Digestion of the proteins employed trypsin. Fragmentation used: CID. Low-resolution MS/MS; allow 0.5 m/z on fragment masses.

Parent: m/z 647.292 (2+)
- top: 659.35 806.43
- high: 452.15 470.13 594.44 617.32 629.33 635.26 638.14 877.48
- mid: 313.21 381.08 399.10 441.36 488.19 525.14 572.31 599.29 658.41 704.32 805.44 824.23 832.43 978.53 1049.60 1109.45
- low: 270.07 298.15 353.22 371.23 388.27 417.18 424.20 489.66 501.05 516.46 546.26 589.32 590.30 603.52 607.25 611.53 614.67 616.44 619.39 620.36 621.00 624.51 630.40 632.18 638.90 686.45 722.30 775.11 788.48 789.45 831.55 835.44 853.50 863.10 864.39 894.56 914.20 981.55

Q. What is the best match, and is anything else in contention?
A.
1. EDATAFSMQQR(+10) [secure]

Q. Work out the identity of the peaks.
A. 298.15 [b3-H2O] | 313.21 [y2] | 399.10 [b4-H2O] | 417.18 [b4] | 424.20 [y3-NH3] | 441.36 [y3] | 470.13 [b5-H2O] | 488.19 [b5] | 572.31 [y4] | 617.32 [b6-H2O] | 635.26 [b6] | 638.14 [parent-H2O 2+] | 659.35 [y5] | 704.32 [b7-H2O] | 722.30 [b7] | 788.48 [y6-H2O] | 806.43 [y6] | 835.44 [b8-H2O] | 853.50 [b8] | 877.48 [y7] | 978.53 [y8] | 981.55 [b9] | 1049.60 [y9] | 1109.45 [b10]

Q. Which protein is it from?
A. Phenylalanine--tRNA ligase beta subunit (pheT, Q9AGR3), residues 527 to 537 (other genes whose proteins hold it: 3).

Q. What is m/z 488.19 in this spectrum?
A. The ion at m/z 488.19 is b5, corresponding to the first 5 residues (EDATA), charge 1+.

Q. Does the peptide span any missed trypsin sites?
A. None were missed.

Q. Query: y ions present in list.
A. y2, y3, y4, y5, y6, y7, y8 and y9.